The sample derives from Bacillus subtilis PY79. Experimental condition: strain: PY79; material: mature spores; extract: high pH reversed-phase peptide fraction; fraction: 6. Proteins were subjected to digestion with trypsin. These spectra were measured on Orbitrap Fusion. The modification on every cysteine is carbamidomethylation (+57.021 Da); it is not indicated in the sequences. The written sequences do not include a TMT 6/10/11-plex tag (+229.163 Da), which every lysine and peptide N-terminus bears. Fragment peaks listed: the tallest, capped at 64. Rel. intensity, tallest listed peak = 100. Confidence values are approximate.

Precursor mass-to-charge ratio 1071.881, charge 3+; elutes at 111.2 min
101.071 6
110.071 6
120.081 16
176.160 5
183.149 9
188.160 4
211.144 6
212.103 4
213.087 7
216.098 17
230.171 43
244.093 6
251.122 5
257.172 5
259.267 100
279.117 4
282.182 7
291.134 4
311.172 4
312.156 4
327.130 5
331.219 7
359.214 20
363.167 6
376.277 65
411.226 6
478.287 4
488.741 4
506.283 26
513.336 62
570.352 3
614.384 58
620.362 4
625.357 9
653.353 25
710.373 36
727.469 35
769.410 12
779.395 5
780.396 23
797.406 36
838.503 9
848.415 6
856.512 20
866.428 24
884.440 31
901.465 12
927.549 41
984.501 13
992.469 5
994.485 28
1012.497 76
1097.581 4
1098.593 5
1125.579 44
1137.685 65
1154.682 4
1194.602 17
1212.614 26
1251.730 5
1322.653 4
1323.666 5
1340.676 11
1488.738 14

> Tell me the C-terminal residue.
K (lysine).

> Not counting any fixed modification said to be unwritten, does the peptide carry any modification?
Modifications to report: none.

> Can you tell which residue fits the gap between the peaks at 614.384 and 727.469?
Spacing 113.085 -> leucine or isoleucine (L/I), residue mass 113.084.

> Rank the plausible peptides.
  EFFGSSQLSQFMDQTNPLAELTHK, probability 0.99

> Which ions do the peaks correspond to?
376.277: y1
513.336: y2
257.172: y2 2+
614.384: y3
727.469: y4
856.512: y5
927.549: y6
1137.685: y8
1251.730: y9
359.214: b1
506.283: b2
653.353: b3
710.373: b4
797.406: b5
884.440: b6
1012.497: b7
1125.579: b8
1212.614: b9
1340.676: b10
838.503: y5-H2O
779.395: b5-H2O
866.428: b6-H2O
994.485: b7-H2O
1194.602: b9-H2O
1322.653: b10-H2O
331.219: a1
478.287: a2
625.357: a3
769.410: a5
984.501: a7
1097.581: a8
183.149: int. PL-CO
211.144: int. PL
212.103: int. NP
216.098: int. SQ
244.093: int. DQ
251.122: int. FM-CO
279.117: int. FM
282.182: int. PLA
363.167: int. SQF
411.226: int. PLAE
101.071: immonium Q
110.071: immonium H
120.081: immonium F
230.171: cleaved tag
1098.593: a8 iso1
1323.666: b10-H2O iso1

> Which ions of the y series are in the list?
y1, y2, y3, y4, y5, y6, y8 and y9.

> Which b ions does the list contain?
b1, b2, b3, b4, b5, b6, b7, b8, b9 and b10.